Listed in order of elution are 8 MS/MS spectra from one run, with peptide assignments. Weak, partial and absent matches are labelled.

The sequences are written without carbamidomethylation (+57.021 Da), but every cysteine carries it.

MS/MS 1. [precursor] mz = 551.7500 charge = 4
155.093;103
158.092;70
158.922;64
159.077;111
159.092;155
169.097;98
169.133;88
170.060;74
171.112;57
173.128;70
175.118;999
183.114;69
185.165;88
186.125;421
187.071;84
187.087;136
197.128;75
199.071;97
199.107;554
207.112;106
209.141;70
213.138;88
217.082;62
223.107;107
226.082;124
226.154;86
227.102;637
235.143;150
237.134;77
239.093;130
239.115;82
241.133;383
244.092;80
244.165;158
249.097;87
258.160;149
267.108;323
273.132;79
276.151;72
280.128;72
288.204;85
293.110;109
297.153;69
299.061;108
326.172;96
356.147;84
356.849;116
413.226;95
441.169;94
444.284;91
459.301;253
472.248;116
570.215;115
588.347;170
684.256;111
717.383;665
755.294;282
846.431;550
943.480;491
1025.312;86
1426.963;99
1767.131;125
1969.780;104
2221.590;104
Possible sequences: {"SSEHENAYEN(+0.98)VPEEEGKVR": "55%", "SSEHENAYENVPEEEGKVR selected as M+1": "45%"}
Annotation, assuming the first: 158.09 -> y1-17, 175.12 -> y1, 326.17 -> int VPE, 441.17 -> b4, 459.30 -> y4, 472.25 -> y8(2+), 570.22 -> b5, 588.35 -> y5, 684.26 -> b6, 717.38 -> y6, 755.29 -> b7, 846.43 -> y7, 943.48 -> y8

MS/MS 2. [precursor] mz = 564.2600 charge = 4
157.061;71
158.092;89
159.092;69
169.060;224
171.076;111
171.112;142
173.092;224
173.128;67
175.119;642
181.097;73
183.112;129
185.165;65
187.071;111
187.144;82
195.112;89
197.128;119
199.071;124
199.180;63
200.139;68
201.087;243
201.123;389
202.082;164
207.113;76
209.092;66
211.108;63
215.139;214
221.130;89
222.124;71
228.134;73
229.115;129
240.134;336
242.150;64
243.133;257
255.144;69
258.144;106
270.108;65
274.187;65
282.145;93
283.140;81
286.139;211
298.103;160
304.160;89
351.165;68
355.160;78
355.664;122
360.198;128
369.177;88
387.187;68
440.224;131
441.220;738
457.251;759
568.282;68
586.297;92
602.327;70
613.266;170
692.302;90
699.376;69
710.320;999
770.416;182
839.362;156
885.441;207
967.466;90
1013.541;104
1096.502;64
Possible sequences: {"EGESNLGLDLEEKEPGDHER selected as M+1": "70%", "EGESN(+0.98)LGLDLEEKEPGDHER": "15%"}
Annotation, assuming the first: 158.09 -> y1-17, 169.06 -> b2-18, 175.12 -> y1, 187.07 -> b2, 270.11 -> int PGD, 286.14 -> int GLD, 298.10 -> b3-18, 304.16 -> y2, 355.66 -> y6(2+), 369.18 -> int EEK-18, 387.19 -> int EEK, 441.22 -> y3, 613.27 -> y5, 710.32 -> y6, 839.36 -> y7, 967.47 -> y8, 1096.50 -> y9

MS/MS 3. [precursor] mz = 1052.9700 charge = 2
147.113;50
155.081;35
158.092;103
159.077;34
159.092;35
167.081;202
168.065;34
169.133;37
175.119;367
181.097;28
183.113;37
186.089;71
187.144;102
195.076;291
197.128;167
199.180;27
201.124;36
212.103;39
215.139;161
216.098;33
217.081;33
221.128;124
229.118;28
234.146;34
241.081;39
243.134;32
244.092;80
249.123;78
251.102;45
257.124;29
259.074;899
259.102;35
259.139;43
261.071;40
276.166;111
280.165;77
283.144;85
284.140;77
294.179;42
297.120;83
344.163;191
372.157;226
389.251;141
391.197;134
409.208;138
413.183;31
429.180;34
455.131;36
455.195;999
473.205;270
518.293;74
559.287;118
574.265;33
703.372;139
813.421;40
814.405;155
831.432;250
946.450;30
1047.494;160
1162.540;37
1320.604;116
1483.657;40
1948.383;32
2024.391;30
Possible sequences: {"Q(+0.98)MLTFYSADTDQGQELTR": "80%", "QMLTFYSADTDQGQELTR selected as M+1": "10%"}
Annotation, assuming the first: 158.09 -> y1-17, 175.12 -> y1, 259.14 -> y2-17, 276.17 -> y2, 389.25 -> y3, 518.29 -> y4, 703.37 -> y6, 813.42 -> y7-18, 814.41 -> y7-17, 831.43 -> y7, 946.45 -> y8, 1047.49 -> y9, 1162.54 -> y10, 1320.60 -> y12, 1483.66 -> y13

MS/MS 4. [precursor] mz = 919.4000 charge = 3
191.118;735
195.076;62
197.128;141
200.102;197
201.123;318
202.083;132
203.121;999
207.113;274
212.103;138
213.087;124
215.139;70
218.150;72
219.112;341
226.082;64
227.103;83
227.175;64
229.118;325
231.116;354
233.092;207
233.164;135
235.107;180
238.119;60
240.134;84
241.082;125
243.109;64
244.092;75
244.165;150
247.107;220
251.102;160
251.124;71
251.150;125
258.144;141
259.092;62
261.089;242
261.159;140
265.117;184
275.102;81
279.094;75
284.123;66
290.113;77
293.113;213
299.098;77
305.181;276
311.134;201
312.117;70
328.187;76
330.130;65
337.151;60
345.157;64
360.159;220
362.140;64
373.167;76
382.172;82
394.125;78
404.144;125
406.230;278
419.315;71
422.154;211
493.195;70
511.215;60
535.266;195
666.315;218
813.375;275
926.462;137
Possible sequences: {"MVEYEEAQAYADDN(+0.98)SLLFMETSAK": "45%", "MVEYEEAQ(+0.98)AYADDNSLLFMETSAK": "40%", "another sequence or form": "15%"}
Annotation, assuming the first: 201.12 -> y2-17, 203.12 -> a2, 218.15 -> y2, 231.12 -> b2, 305.18 -> y3, 312.12 -> int EEA-18, 330.13 -> int EEA, 360.16 -> b3, 362.14 -> int MET, 404.14 -> int EYE-18, 406.23 -> y4, 422.15 -> int EYE, 493.20 -> int YEEA, 535.27 -> y5, 666.32 -> y6, 813.38 -> y7, 926.46 -> y8

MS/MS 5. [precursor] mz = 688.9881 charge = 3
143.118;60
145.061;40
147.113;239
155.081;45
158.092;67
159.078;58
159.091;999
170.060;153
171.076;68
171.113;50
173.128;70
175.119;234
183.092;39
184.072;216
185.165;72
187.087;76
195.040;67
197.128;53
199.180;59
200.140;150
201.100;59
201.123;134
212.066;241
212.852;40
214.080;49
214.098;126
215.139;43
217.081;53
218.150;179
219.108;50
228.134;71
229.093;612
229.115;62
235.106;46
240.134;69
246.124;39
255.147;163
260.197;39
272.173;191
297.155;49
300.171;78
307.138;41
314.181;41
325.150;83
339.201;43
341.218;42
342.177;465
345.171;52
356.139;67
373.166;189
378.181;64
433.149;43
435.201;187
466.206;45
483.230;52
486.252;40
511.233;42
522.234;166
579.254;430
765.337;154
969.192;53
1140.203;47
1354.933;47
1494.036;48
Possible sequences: {"NNIWWLIGDTSWGSGCAK": "99%"}
Annotation: 143.12 -> int IG-28, 145.06 -> int GS, 147.11 -> y1, 159.09 -> W immonium, 171.11 -> int IG, 200.14 -> y2-18, 201.10 -> a2, 201.12 -> y2-17, 212.07 -> b2-17, 217.08 -> int DT, 218.15 -> y2, 228.13 -> int NI, 229.09 -> b2, 272.17 -> int IW-28, 300.17 -> int IW, 314.18 -> a3, 325.15 -> b3-17, 342.18 -> b3, 345.17 -> int WW-28, 373.17 -> int WW, 378.18 -> y3, 435.20 -> y4, 486.25 -> int IWW, 511.23 -> b4-17, 522.23 -> y5, 579.25 -> y6, 765.34 -> y7

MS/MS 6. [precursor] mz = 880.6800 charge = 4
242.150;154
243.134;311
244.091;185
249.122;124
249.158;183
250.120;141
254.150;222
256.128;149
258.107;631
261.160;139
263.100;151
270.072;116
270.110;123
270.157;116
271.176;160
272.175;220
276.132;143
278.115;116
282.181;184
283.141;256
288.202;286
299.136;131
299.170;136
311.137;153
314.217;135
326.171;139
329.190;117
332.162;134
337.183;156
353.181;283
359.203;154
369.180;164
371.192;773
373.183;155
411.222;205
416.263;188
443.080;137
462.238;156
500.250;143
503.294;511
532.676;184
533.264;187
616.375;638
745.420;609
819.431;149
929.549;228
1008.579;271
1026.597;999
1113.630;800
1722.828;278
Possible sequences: {"QELFPFGPGQGDLELEDGDDFVSPALELSGALR selected as M+1": "90%"}
Annotation: 242.15 -> int GAL, 243.13 -> int EL, 256.13 -> int SPA, 258.11 -> b2, 261.16 -> int LF, 263.10 -> int DF, 271.18 -> y2-17, 282.18 -> int PAL, 283.14 -> int PGQ, 288.20 -> y2, 353.18 -> b3-18, 371.19 -> b3, 411.22 -> int PALE, 416.26 -> y4, 500.25 -> b4-18, 503.29 -> y5, 616.38 -> y6, 745.42 -> y7, 929.55 -> y9, 1008.58 -> y10-18, 1026.60 -> y10, 1113.63 -> y11

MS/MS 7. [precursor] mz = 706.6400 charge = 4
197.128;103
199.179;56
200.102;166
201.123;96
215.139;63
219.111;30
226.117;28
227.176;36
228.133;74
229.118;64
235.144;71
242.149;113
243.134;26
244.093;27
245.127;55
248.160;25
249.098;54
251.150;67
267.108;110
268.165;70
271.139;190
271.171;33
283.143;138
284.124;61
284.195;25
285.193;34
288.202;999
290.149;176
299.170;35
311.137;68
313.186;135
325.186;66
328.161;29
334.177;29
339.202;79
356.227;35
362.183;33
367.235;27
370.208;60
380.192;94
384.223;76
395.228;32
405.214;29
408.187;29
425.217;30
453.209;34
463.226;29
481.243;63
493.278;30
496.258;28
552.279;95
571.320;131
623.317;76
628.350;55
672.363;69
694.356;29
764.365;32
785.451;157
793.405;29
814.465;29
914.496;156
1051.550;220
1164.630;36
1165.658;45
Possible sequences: {"AAFYVAAQ(+0.98)LLGAVAGAALLHEITPADIR": "70%", "AAFYVAAQLLGAVAGAALLHEITPADIR selected as M+1": "15%"}
Annotation, assuming the first: 197.13 -> int IT-18, 199.18 -> int LL-28, 200.10 -> int AGA, 201.12 -> int DI-28, 215.14 -> int IT, 219.11 -> int AF, 227.18 -> int LL, 228.13 -> int GAV, 229.12 -> int DI, 242.15 -> int VAA, 243.13 -> int Q(+0.98)L, 249.10 -> int HE-18, 251.15 -> int LH, 267.11 -> int HE, 271.14 -> int AGAA, 271.17 -> y2-17, 283.14 -> int FY-28, 284.12 -> int PAD, 284.20 -> int LLG, 288.20 -> y2, 290.15 -> b3, 299.17 -> int GAVA, 311.14 -> int FY, 313.19 -> int GAAL, 334.18 -> int YVA, 362.18 -> int LHE-18, 380.19 -> int LHE, 384.22 -> y7-18(2+), 405.21 -> int YVAA, 425.22 -> a4, 453.21 -> b4, 481.24 -> int AFYV, 493.28 -> int LLHE, 552.28 -> b5, 571.32 -> y5, 623.32 -> b6, 672.36 -> y6, 694.36 -> b7, 785.45 -> y7, 914.50 -> y8, 1051.55 -> y9, 1164.63 -> y10

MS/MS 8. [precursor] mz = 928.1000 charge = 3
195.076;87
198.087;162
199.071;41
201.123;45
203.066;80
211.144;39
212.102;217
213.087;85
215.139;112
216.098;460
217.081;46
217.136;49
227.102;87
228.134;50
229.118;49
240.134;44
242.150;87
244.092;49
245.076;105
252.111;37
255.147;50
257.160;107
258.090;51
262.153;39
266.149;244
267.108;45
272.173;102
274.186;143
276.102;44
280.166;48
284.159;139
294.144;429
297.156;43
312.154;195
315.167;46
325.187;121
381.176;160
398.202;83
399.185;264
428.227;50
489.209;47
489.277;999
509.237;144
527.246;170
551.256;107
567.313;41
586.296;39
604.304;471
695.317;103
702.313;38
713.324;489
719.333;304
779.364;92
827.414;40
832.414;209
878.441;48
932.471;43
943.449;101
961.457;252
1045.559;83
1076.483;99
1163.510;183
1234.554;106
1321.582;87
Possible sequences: {"QTVSQWLQ(+0.98)TLSGMSASDELDDSQVR": "35%", "QTVSQWLQTLSGMSASDELDDSQVR selected as M+1": "20%", "QTVSQ(+0.98)WLQTLSGMSASDELDDSQVR": "20%", "Q(+0.98)TVSQWLQTLSGMSASDELDDSQVR": "15%"}
Annotation, assuming the first: 198.09 -> int SQ-18, 201.12 -> int TV, 203.07 -> int SD, 212.10 -> b2-18, 213.09 -> b2-17, 215.14 -> int TL, 216.10 -> int SQ, 217.08 -> int DE-28, 228.13 -> int QV, 229.12 -> int LD, 245.08 -> int DE, 257.16 -> y2-17, 258.09 -> int SGM-18, 274.19 -> y2, 276.10 -> int SGM, 294.14 -> y5-17(2+), 297.16 -> int VSQ-18, 312.15 -> b3-17, 315.17 -> int VSQ, 398.20 -> b4-18, 399.19 -> b4-17, 428.23 -> int QWL, 489.28 -> y4, 527.25 -> b5-17, 586.30 -> y5-18, 604.30 -> y5, 713.32 -> b6-17, 719.33 -> y6, 832.41 -> y7, 943.45 -> y8-18, 961.46 -> y8, 1076.48 -> y9, 1163.51 -> y10, 1234.55 -> y11, 1321.58 -> y12

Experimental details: Derived from Homo sapiens. Urinary exosomes isolated from human urine; proteins digested, peptides fractionated for deep proteome analysis; ubiquitin-remnant (K-GG) peptides enriched by immunoprecipitation; LC-MS/MS on Q Exactive. Recorded for this sample: material: urinary exosomes. Peptides were generated by digestion with trypsin. Fragmentation type: HCD.